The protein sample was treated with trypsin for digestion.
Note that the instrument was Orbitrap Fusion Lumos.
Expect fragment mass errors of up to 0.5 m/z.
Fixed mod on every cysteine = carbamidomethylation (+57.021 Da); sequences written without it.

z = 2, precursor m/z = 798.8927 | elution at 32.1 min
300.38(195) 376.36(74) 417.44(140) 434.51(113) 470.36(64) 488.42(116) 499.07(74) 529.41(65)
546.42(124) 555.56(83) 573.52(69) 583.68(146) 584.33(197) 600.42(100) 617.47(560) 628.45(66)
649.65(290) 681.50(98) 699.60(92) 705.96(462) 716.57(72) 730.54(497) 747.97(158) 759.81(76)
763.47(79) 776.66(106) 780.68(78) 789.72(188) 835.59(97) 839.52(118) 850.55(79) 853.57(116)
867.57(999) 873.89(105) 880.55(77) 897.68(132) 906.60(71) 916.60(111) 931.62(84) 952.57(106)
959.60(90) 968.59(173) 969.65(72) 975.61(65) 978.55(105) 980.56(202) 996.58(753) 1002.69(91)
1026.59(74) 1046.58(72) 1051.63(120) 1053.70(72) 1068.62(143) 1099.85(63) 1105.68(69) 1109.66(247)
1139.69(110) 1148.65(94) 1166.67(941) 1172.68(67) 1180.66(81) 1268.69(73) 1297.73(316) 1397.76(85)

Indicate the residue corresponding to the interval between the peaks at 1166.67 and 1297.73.
The gap is 131.06, which matches methionine (M), residue mass 131.04.

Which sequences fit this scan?
ADLMGLEHIAENQR (99%)

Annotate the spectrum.
m/z 417.44: y3 +NQR
m/z 546.42: y4 +E
m/z 617.47: y5 +A
m/z 867.57: y7 +HI
m/z 996.58: y8 +E
m/z 499.07: y8^2
m/z 1109.66: y9 +L
m/z 555.56: y9^2
m/z 1166.67: y10 +G
m/z 1297.73: y11 +M
m/z 649.65: y11^2
m/z 705.96: y12^2 +L
m/z 763.47: y13^2 +D
m/z 300.38: b3 +ADL
m/z 488.42: b5 +MG
m/z 980.56: b9
m/z 1051.63: b10 +A
m/z 1180.66: b11 +E
m/z 529.41: y4-NH3
m/z 600.42: y5-NH3
m/z 978.55: y8-H2O
m/z 1148.65: y10-H2O
m/z 470.36: b5-H2O
m/z 573.52: a6
m/z 839.52: a8
m/z 434.51: y7^2 or b8^2
m/z 730.54: y6 or b7

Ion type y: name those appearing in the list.
y3, y4, y5, y7, y8, y9, y10, y11, y12 and y13.

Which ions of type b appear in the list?
b3, b5, b9, b10 and b11.

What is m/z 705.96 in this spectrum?
The signal at m/z 705.96 corresponds to y12^2, namely the last 12 residues (LMGLEHIAENQR), charge 2+.